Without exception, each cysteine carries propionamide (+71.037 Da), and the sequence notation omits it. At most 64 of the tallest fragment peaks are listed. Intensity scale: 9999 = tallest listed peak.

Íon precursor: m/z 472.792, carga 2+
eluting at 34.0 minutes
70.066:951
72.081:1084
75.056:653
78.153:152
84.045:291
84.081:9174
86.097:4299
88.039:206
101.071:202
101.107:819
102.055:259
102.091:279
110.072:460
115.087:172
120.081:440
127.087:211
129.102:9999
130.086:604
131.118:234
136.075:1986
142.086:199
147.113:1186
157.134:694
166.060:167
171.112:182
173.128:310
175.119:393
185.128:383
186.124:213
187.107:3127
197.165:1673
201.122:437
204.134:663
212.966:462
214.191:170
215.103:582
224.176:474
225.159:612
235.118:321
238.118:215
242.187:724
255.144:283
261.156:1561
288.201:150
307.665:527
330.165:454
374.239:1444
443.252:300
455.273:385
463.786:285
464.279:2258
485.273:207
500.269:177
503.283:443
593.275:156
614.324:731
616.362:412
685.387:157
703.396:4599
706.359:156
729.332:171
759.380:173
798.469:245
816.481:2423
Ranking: {"KLSLELGGK": 0.99}
PTMs: none | Calculated mass: 943.5702 Da | Bond coverage: 8 of 8 | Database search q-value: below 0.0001 | Protein match: 2-aminomuconic semialdehyde dehydrogenase (ALDH8A1, Q0P5F9) | Species: Bos taurus | Measured neutral mass: 943.569 Da | Order not shown by the fragments: none
What each peak is: 129.102 -> y1-H2O, 84.081 -> K-NH3 immonium, 703.396 -> y7, 86.097 -> L/I immonium, 187.107 -> y2-NH3, 816.481 -> y8, 464.279 -> precursor-NH3^2, 261.156 -> y3, 374.239 -> y4, 147.113 -> y1, 101.107 -> a1, 242.187 -> b2, 204.134 -> y2, 225.159 -> b2-NH3, 130.086 -> y1-NH3, 224.176 -> b2-H2O, 330.165 -> int(SLE), 503.283 -> y5, 201.122 -> int(LS), 616.362 -> y6, 173.128 -> int(LS-CO), 443.252 -> int(LSLE), 84.045 -> E-H2O immonium, 463.786 -> precursor-H2O^2, 102.055 -> E immonium, 798.469 -> b8, 186.124 -> y2-H2O, 485.273 -> y5-H2O, 171.112 -> int(LG), 214.191 -> a2, 685.387 -> y7-H2O

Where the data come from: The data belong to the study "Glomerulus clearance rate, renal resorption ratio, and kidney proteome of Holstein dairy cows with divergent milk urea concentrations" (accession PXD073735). Source organism: Bos taurus. Sample conditions: strain: German Holstein; material: kidney cortex and medulla; medium: total mixed ration, 15% crude protein. The sample was digested using trypsin. Instrument | Q Exactive HF.